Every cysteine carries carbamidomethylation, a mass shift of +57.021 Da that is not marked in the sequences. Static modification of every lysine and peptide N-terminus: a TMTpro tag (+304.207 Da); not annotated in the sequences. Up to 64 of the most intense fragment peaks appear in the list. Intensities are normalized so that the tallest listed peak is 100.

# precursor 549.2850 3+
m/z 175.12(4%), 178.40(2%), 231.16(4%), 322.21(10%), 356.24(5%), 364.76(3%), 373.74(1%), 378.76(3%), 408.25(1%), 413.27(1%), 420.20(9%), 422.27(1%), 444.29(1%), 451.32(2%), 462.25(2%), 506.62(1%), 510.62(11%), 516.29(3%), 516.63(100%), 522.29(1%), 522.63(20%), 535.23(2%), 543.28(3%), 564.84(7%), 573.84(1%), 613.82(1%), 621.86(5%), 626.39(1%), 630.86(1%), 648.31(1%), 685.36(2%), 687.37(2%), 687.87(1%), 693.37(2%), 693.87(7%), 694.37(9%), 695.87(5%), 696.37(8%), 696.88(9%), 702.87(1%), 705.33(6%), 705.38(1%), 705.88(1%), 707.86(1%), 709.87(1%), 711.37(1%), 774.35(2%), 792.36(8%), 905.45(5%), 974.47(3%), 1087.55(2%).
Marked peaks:
175.12 y1 +R
420.20 y3 +NM
535.23 y4 +D
648.31 y5 +L
705.33 y6 +G
792.36 y7 +S
905.45 y8 +L
231.16 b1++ +R
613.82 b8++
774.35 y7-H2O
974.47 y9-H3PO4
1087.55 y10-H3PO4
322.21 b3-H3PO4++
378.76 b4-H3PO4++
422.27 b5-H3PO4++
462.25 b5-H2O++
564.84 b8-H3PO4++
621.86 b9-H3PO4++
687.37 b10-H3PO4++
516.63 p-H3PO4+++
543.28 p-H2O+++
Likeliest peptide: RIS(ph)LSGLDNMR, secure, 99%
Modifications: phosphorylation on S3
Formula: C59[13C]7H118N19[15N]2O23PS
Explained intensity: 62%
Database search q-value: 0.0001
Residues whose order the peaks leave open: I2-S3, N9-M10

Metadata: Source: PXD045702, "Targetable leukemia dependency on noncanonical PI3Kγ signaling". The specimen is from Homo sapiens. Protein digestion was performed with trypsin. MS instrument: Orbitrap Fusion Lumos | fragmentation: HCD.